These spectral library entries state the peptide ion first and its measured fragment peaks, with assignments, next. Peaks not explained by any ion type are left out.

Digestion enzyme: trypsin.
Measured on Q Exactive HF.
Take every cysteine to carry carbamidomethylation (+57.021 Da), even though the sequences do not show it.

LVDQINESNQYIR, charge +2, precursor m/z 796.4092
136.076, 36 Y immonium
175.119, 33 y1
185.165, 71 a2
213.159, 39 b2
288.203, 13 y2
328.186, 17 b3
343.161, 15 internal VDQ
357.176, 16 internal DQI
451.266, 10 y3
456.245, 16 b4
569.329, 8 b5
579.325, 7 y4
693.367, 10 y5
780.398, 30 y6
909.441, 25 y7
1006.459, 10 y8-NH3
1023.483, 100 y8
1136.568, 37 y9
1247.598, 8 y10-NH3
1264.625, 3 y10
1362.626, 3 y11-NH3
1379.652, 29 y11
How sure: very high

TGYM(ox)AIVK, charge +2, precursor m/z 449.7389
72.081, 35 V immonium
84.081, 31 K-NH3 immonium
86.097, 100 L/I immonium
129.102, 42 y1-H2O
136.076, 52 Y immonium
147.113, 24 y1
159.076, 10 b2
246.181, 5 y2
332.163, 1 internal M(ox)AI
359.265, 1 y3
368.127, 2 internal GYM(ox)
430.302, 3 y4
577.338, 4 y5
676.401, 1 y6-CH4SO
740.400, 3 y6
797.421, 3 y7
How sure: very high